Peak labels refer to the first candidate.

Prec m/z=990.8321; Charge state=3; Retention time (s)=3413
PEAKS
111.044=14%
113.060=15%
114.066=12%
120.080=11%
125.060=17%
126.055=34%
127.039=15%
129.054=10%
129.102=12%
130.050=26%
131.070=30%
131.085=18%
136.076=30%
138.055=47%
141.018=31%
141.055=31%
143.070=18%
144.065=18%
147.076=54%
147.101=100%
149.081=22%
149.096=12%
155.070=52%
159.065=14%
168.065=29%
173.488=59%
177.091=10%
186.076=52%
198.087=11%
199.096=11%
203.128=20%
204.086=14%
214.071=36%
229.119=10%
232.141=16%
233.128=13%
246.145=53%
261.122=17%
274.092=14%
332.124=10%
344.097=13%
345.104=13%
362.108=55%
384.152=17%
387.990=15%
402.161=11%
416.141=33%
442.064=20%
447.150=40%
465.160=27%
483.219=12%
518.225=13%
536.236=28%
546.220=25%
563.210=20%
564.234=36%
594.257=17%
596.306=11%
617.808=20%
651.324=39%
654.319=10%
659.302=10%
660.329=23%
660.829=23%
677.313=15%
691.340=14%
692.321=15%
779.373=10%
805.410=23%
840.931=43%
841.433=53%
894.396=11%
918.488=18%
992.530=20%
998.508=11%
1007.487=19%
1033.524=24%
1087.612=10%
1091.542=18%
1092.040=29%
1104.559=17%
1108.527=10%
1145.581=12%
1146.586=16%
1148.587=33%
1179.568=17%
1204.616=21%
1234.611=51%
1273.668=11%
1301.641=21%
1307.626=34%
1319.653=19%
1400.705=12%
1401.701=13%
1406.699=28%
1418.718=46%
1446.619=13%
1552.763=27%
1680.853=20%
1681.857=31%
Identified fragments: y15 2+ iso1 at 841.43; y15 2+ at 840.93; b4-H2O at 447.15; b5 at 564.23; y15 iso1 at 1681.86; Imm-Y at 136.08; a5 at 536.24; b4 at 465.16; b5-H2O at 546.22; y19 2+ at 1033.52; y15 at 1680.85; b6 at 677.31; y1-H2O at 129.10; Imm-F at 120.08; y12 at 1273.67; b6-H2O at 659.30; b3-H2O at 332.12; y10 at 1087.61
Candidate peptides: {"EGYDVILDANTVPYFADGKDITAQVQK": "90%"}
Modifications: none; Formula: C133H204N32O45; Theoretical neutral mass: 2969.4658 Da; Mass error: +2.9 ppm; Backbone bonds with an ion: 7 of 26; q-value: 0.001

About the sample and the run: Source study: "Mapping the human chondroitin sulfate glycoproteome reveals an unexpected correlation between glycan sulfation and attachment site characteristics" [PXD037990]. Digested with trypsin. How were the spectra acquired? On Orbitrap Fusion, using HCD.